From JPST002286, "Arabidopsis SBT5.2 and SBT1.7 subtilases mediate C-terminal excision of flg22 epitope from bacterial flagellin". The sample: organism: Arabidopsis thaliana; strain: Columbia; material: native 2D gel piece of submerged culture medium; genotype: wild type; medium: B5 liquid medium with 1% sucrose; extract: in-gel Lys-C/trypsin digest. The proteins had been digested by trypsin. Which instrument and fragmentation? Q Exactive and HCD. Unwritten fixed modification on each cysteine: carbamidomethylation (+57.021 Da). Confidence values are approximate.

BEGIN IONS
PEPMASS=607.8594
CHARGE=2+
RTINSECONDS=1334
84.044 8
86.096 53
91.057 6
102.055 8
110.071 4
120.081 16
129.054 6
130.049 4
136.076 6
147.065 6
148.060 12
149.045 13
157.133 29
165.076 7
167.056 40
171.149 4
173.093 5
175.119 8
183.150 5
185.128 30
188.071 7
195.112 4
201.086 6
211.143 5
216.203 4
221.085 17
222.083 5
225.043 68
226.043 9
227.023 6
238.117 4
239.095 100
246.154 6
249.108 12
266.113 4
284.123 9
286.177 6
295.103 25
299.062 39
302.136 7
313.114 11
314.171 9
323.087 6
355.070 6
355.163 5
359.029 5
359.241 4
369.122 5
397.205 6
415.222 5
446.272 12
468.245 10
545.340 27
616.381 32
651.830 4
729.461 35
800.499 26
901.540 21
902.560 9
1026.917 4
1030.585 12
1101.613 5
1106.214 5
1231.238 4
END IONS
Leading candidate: LAETALAVSIAR
ID confidence: high, 99%
Not ruled out: none found
Modifications: none
Monoisotopic mass: 1213.7030 Da
Error: +1.0 ppm
Explained intensity: 42%
Bonds covered: 11 of 11
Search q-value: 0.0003
Annotated peaks:
- immonium L/I, 86.096
- y_7+, 729.461
- y_6+, 616.381
- b_2+, 185.128
- a_2+, 157.133
- y_5+, 545.340
- y_8+, 800.499
- y_9+, 901.540
- y_4+, 446.272
- y_10+, 1030.585
- b_5-H2O+, 468.245
- b_3+, 314.171
- internal-AET-H2O, 284.123
- immonium E, 102.055
- immonium E-H2O, 84.044
- y_1+, 175.119
- internal-AET, 302.136
- a_3+, 286.177
- y_2+, 246.154
- b_4-H2O+, 397.205
- b_4+, 415.222
- y_11+, 1101.613
- y_3+, 359.241